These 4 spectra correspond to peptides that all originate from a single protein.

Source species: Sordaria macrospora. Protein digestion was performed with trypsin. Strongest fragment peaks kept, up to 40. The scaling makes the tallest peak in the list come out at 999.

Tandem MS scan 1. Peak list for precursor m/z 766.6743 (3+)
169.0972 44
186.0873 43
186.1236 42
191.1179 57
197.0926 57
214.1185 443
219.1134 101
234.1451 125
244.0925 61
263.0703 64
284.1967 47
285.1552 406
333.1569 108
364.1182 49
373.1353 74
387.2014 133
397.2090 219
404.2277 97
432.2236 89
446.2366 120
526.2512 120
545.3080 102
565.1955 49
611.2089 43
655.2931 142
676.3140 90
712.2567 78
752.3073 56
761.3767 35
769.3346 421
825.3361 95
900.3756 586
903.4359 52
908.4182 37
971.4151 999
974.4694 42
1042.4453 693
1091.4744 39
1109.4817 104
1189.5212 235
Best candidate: VNAFLTDM[Oxidation]SNFAAMNEEYSK
Probability correct: 0.99
Interpreted peaks:
169.0972 44 none
186.0873 43 int(NA)
186.1236 42 a2
191.1179 57 int(AF-CO)
197.0926 57 b2-NH3
214.1185 443 b2
219.1134 101 int(AF)
234.1451 125 y2
244.0925 61 int(NE)
263.0703 64 int(DM[Oxidation])
284.1967 47 none
285.1552 406 b3
333.1569 108 int(NAF)
364.1182 49 int(TDM[Oxidation])
373.1353 74 int(NEE)
387.2014 133 none
397.2090 219 y3
404.2277 97 a4
432.2236 89 b4
446.2366 120 int(NAFL)
526.2512 120 y4
545.3080 102 b5
565.1955 49 none
611.2089 43 none
655.2931 142 y5
676.3140 90 none
712.2567 78 none
752.3073 56 y6-NH3
761.3767 35 b7
769.3346 421 y6
825.3361 95 none
900.3756 586 y7
903.4359 52 none
908.4182 37 b8
971.4151 999 y8
974.4694 42 none
1042.4453 693 y9
1091.4744 39 b10-H2O
1109.4817 104 b10
1189.5212 235 y10

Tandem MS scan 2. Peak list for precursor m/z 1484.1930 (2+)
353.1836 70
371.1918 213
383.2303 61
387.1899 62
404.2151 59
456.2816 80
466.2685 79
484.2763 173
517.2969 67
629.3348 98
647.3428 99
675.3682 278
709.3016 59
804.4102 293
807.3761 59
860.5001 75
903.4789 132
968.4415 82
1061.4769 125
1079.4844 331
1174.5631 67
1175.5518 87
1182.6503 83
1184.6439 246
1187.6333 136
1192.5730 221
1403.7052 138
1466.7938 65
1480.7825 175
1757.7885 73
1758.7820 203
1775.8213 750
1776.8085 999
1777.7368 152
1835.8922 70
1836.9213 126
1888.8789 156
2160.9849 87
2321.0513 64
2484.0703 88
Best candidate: TPTAIYC[Carbamidomethyl]SGQIPC[Carbamidomethyl]DSEGNLVEGTIQEK
Probability correct: 0.99
Interpreted peaks:
353.1836 70 b4-H2O
371.1918 213 b4
383.2303 61 int(PTAI)
387.1899 62 y3-NH3
404.2151 59 y3
456.2816 80 a5
466.2685 79 b5-H2O
484.2763 173 b5
517.2969 67 y4
629.3348 98 b6-H2O
647.3428 99 b6
675.3682 278 y6
709.3016 59 none
804.4102 293 y7
807.3761 59 b7
860.5001 75 none
903.4789 132 y8
968.4415 82 none
1061.4769 125 b10-H2O
1079.4844 331 b10
1174.5631 67 b11-H2O
1175.5518 87 b11-NH3
1182.6503 83 none
1184.6439 246 none
1187.6333 136 y11
1192.5730 221 b11
1403.7052 138 y13
1466.7938 65 none
1480.7825 175 none
1757.7885 73 y16-H2O
1758.7820 203 y16-NH3
1775.8213 750 y16
1776.8085 999 none
1777.7368 152 none
1835.8922 70 none
1836.9213 126 none
1888.8789 156 y17
2160.9849 87 y20
2321.0513 64 y21
2484.0703 88 y22

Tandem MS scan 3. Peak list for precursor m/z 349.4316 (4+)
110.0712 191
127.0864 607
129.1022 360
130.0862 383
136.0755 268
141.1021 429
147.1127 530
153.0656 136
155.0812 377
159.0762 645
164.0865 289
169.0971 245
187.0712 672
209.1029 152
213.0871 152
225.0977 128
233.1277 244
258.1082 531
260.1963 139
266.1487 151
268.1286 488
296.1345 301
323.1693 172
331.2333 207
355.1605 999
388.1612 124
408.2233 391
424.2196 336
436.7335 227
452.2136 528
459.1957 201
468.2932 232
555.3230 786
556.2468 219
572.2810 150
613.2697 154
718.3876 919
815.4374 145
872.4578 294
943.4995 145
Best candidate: DAAPPAGPYSHAIK
Probability correct: 0.99
Interpreted peaks:
110.0712 191 H immonium
127.0864 607 int(GP-CO)
129.1022 360 y1-H2O
130.0862 383 y1-NH3
136.0755 268 Y immonium
141.1021 429 int(AP-CO)
147.1127 530 y1
153.0656 136 none
155.0812 377 int(GP)
159.0762 645 a2
164.0865 289 none
169.0971 245 int(AP)
187.0712 672 b2
209.1029 152 int(HA)
213.0871 152 none
225.0977 128 int(SH)
233.1277 244 none
258.1082 531 b3
260.1963 139 y2
266.1487 151 int(APP)
268.1286 488 none
296.1345 301 int(SHA)
323.1693 172 int(PPAG)
331.2333 207 y3
355.1605 999 b4
388.1612 124 int(YSH)
408.2233 391 y7^2
424.2196 336 a5
436.7335 227 y8^2
452.2136 528 b5
459.1957 201 int(YSHA)
468.2932 232 y4
555.3230 786 y5
556.2468 219 int(PYSHA)
572.2810 150 none
613.2697 154 none
718.3876 919 y6
815.4374 145 y7
872.4578 294 y8
943.4995 145 y9

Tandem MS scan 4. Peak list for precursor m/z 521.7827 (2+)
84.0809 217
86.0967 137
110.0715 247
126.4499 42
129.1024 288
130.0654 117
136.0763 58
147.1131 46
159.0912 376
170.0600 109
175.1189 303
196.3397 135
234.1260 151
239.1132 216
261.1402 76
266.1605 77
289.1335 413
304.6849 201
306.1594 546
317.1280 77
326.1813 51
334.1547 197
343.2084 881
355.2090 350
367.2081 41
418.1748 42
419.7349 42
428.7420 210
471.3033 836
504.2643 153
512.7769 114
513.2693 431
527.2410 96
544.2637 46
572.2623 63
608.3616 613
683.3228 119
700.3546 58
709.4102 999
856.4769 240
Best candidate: WFTHKPAR
Probability correct: 0.99
Interpreted peaks:
84.0809 217 K-NH3 immonium
86.0967 137 none
110.0715 247 H immonium
126.4499 42 none
129.1024 288 none
130.0654 117 none
136.0763 58 none
147.1131 46 none
159.0912 376 W immonium
170.0600 109 none
175.1189 303 y1
196.3397 135 none
234.1260 151 none
239.1132 216 int(TH)
261.1402 76 none
266.1605 77 int(HK)
289.1335 413 none
304.6849 201 y5^2
306.1594 546 a2
317.1280 77 none
326.1813 51 y3-NH3
334.1547 197 b2
343.2084 881 y3
355.2090 350 y6^2
367.2081 41 int(THK)
418.1748 42 none
419.7349 42 y7-H2O^2
428.7420 210 y7^2
471.3033 836 y4
504.2643 153 none
512.7769 114 prec-H2O^2
513.2693 431 prec-NH3^2
527.2410 96 none
544.2637 46 a4
572.2623 63 b4
608.3616 613 y5
683.3228 119 b5-NH3
700.3546 58 b5
709.4102 999 y6
856.4769 240 y7

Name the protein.
Uncharacterized protein (SMACR_08484, A0A8S9A3U1).

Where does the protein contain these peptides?
DAAPPAGPYSHAIK (48-61), TPTAIYCSGQIPCDSEGNLVEGTIQEK (62-88), VNAFLTDMSNFAAMNEEYSK (113-132), WFTHKPAR (133-140).

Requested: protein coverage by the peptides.
The peptides include 69 of the 162 residues of the protein (43%).